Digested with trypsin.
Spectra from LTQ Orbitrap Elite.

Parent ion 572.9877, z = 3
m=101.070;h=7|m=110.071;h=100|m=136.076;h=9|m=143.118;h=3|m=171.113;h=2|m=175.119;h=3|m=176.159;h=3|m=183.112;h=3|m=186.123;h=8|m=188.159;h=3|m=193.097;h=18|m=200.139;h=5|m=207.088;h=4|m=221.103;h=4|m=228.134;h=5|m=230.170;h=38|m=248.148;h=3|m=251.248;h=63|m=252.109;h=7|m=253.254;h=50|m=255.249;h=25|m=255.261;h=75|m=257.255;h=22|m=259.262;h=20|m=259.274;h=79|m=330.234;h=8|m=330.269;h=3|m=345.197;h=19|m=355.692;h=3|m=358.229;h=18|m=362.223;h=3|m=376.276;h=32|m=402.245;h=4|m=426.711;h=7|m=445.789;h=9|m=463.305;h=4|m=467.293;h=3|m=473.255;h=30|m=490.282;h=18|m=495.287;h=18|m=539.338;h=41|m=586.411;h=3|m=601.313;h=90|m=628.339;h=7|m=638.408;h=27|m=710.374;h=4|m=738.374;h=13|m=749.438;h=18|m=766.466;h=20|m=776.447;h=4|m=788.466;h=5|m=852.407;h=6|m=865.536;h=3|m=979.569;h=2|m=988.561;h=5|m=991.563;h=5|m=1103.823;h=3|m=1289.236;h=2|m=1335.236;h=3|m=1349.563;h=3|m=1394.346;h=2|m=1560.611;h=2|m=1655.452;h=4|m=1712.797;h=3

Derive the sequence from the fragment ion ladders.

The precursor is at m/z 572.9877, its charge is 3+, and its neutral mass is 1715.941 Da.

In the y series, reading runs from the C-terminus and begins at water plus a proton (19.018):
y1 376.276: +357.258 = K(+229.16)
y2 539.338: +163.062 = Y
y3 638.408: +99.070 = V
y4 766.466: +128.058 = Q
y5 865.536: +99.070 = V
y6 979.569: +114.033 = N
Step from the final y ion to the whole peptide (MH+): 737.38 = a stretch that the mass alone does not identify

For the b series, read from the N-terminus and start from a proton (1.007):
b1 345.197: +344.190 = D with the terminal +229.16
b2 473.255: +128.058 = Q
b3 601.313: +128.058 = Q
b4 738.374: +137.061 = H

The spectrum is assigned to [TMT6plex]-DQQHNVQVYK[TMT6plex], calculated mass 1715.936 Da.

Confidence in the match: firm
Peak assignments: 376.276 (y1) | 539.338 (y2) | 638.408 (y3) | 766.466 (y4) | 865.536 (y5) | 979.569 (y6) | 345.197 (b1) | 473.255 (b2) | 601.313 (b3) | 738.374 (b4) | 426.711 (b5^2) | 749.438 (y4-17) | 710.374 (a4) | 200.139 (int(VQ-28)) | 228.134 (int(VQ)) | 252.109 (int(HN)) | 101.070 (immonium Q) | 110.071 (immonium H) | 136.076 (immonium Y) | 230.170 (tag ion)